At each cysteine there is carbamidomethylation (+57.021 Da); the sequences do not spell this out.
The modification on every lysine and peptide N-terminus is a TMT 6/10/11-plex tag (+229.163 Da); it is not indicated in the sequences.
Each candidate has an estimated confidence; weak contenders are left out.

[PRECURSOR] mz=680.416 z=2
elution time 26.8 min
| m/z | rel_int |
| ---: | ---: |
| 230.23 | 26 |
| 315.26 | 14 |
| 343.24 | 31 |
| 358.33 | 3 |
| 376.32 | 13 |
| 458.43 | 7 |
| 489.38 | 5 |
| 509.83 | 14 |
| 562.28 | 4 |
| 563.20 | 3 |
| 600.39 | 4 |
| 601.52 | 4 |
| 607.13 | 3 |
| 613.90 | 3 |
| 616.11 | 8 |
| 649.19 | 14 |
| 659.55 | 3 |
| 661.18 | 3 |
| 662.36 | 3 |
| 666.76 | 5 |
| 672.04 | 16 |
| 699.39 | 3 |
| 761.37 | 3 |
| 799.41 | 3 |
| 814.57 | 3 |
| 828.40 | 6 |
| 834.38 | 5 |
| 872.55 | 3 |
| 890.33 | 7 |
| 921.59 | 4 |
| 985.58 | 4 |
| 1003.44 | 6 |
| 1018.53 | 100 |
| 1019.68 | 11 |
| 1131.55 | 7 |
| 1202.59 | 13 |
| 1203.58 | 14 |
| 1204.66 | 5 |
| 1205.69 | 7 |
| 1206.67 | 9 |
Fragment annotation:
376.32: y1
562.28: y3
600.39: b3
699.39: b4
872.55: y6-17
985.58: y7-17
Proposed sequence: QLEVVGEK (highly likely, 90%)
Modifications: only the fixed ones
Molecular formula: C55[13C]8H108N12[15N]2O18
Calculated monoisotopic mass: 1358.8175 Da
Explained intensity: 8%
Cleavages seen: 4 of 7
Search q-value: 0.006
Species: Mus musculus

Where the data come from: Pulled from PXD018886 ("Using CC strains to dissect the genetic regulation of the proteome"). The sample is from Mus musculus. Sample conditions: material: liver; strain: Collaborative Cross inbred strains (mixed); mixed: 10 Collaborative Cross mice of both sexes plus pooled reference channel. The proteins had been digested by trypsin. Recorded with CID fragmentation (instrument: Orbitrap Fusion Lumos). The fragment scans are low resolution (about ±0.5 m/z).